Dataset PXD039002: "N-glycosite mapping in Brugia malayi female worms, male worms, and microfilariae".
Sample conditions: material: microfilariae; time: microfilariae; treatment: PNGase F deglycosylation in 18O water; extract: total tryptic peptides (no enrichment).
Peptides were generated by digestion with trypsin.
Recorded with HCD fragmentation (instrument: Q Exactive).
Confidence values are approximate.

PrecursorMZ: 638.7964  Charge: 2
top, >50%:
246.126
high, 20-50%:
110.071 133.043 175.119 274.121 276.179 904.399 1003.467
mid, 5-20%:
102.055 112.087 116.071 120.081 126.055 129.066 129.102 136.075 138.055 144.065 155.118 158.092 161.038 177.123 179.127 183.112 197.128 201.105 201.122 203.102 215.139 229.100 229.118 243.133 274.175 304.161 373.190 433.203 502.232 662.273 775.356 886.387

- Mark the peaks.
  - 175.12: y1
- 304.16: y2
- 433.20: y3
- 662.27: y5
- 775.36: y6
- 904.40: y7
- 1003.47: y8
- 274.12: b2
- 373.19: b3
- 502.23: b4
- 158.09: y1-NH3
- 886.39: y7-H2O
- 133.04: a1
- 246.13: a2
- 201.12: internal VE-CO
- 215.14: internal EI-CO
- 229.12: internal VE
- 243.13: internal EI
- 102.06: E immonium
- 112.09: R-NH3 immonium

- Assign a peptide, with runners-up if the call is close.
  C[Carbamidomethyl]LVEINDEER (99%)

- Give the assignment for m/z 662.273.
  m/z: 662.273 | Ion: y5 | Description: the last 5 residues (NDEER), charge 1+